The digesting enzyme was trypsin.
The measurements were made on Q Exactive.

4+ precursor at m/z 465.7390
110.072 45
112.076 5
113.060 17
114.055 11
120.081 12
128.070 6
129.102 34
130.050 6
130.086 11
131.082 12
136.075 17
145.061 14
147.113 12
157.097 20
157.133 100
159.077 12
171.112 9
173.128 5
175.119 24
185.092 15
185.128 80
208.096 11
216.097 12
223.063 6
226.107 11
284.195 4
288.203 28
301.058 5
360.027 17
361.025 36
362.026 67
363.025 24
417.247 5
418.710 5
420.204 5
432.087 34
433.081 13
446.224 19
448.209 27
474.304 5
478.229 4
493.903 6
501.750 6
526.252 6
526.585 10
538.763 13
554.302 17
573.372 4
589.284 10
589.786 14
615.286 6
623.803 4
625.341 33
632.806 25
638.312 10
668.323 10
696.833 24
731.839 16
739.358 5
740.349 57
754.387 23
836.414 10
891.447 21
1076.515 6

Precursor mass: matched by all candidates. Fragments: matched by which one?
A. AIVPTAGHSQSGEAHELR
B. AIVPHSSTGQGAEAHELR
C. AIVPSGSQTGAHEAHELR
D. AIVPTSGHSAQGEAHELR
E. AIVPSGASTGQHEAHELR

Answer: E

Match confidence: 0.99
Fragment annotation:
110.072 imm H
131.082 AS-CO internal
145.061 SG internal
157.097 PS-CO internal
157.133 a2+
159.077 AS internal
175.119 y1+
185.092 PS internal
185.128 b2+
216.097 SGA internal
284.195 b3+
288.203 y2+
417.247 y3+
446.224 y7++
493.903 y14+++
526.252 y15+++
526.585 y15+++ iso1
538.763 y9++
554.302 y4+
589.284 y10++
589.786 y10++ iso1
623.803 y11-H2O++
625.341 y5+
632.806 y11++
668.323 y12++
696.833 y13++
731.839 y14-NH3++
740.349 y14++
754.387 y6+
891.447 y7+
1076.515 y9+